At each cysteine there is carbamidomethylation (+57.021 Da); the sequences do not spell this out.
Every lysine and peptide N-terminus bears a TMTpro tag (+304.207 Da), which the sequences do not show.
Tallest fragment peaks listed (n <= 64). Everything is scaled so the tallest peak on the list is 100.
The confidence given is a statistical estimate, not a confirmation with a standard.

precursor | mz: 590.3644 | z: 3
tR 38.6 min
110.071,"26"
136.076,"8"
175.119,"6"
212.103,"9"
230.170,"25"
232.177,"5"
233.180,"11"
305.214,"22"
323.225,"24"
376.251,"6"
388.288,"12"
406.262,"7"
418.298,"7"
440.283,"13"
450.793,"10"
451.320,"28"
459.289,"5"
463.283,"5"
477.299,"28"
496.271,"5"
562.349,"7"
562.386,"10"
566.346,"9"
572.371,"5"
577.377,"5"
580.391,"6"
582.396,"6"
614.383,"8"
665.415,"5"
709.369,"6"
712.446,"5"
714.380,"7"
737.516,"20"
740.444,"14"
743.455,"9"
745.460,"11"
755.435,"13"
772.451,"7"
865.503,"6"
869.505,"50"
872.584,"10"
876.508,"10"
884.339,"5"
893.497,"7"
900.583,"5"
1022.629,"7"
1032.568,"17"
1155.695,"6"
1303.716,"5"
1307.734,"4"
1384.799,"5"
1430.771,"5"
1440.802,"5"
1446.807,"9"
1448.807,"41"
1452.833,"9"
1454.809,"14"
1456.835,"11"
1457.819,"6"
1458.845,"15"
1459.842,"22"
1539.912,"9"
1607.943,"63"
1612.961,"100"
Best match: KYPGTYK
P(correct): 0.99
Not ruled out: none close
Modifications: only the fixed ones
Precursor mass error: +0.5 ppm
Share of listed intensity explained: 22%
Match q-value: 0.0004
Protein match: Mitogen-activated protein kinase kinase kinase 13 (Map3k13, F7FMK8)
Measured neutral mass: 1768.071 Da
Marked peaks:
110.071,"26" [?]
136.076,"8" [Y immonium]
175.119,"6" [?]
212.103,"9" [?]
230.170,"25" [?]
232.177,"5" [?]
233.180,"11" [?]
305.214,"22" [intact tag]
323.225,"24" [?]
376.251,"6" [?]
388.288,"12" [?]
406.262,"7" [?]
418.298,"7" [?]
440.283,"13" [?]
450.793,"10" [b2^2+]
451.320,"28" [y1]
459.289,"5" [?]
463.283,"5" [?]
477.299,"28" [?]
496.271,"5" [?]
562.349,"7" [?]
562.386,"10" [?]
566.346,"9" [?]
572.371,"5" [?]
577.377,"5" [?]
580.391,"6" [?]
582.396,"6" [?]
614.383,"8" [y2]
665.415,"5" [?]
709.369,"6" [?]
712.446,"5" [?]
714.380,"7" [?]
737.516,"20" [b1]
740.444,"14" [?]
743.455,"9" [?]
745.460,"11" [?]
755.435,"13" [?]
772.451,"7" [y4]
865.503,"6" [?]
869.505,"50" [y5]
872.584,"10" [a2]
876.508,"10" [?]
884.339,"5" [?]
893.497,"7" [?]
900.583,"5" [b2]
1022.629,"7" [?]
1032.568,"17" [y6]
1155.695,"6" [b5]
1303.716,"5" [?]
1307.734,"4" [?]
1384.799,"5" [?]
1430.771,"5" [?]
1440.802,"5" [?]
1446.807,"9" [?]
1448.807,"41" [?]
1452.833,"9" [?]
1454.809,"14" [?]
1456.835,"11" [?]
1457.819,"6" [?]
1458.845,"15" [?]
1459.842,"22" [?]
1539.912,"9" [?]
1607.943,"63" [?]
1612.961,"100" [?]

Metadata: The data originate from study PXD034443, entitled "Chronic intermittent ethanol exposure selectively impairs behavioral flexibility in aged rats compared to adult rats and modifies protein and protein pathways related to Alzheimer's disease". Sample source (organism): Rattus norvegicus. Conditions of this sample: material: hippocampus; time: young adult (8 weeks old at start); tmt mix: ethanol gavage and water gavage rats; fraction: 20. Protease for the digest: trypsin. MS instrument: Q Exactive HF.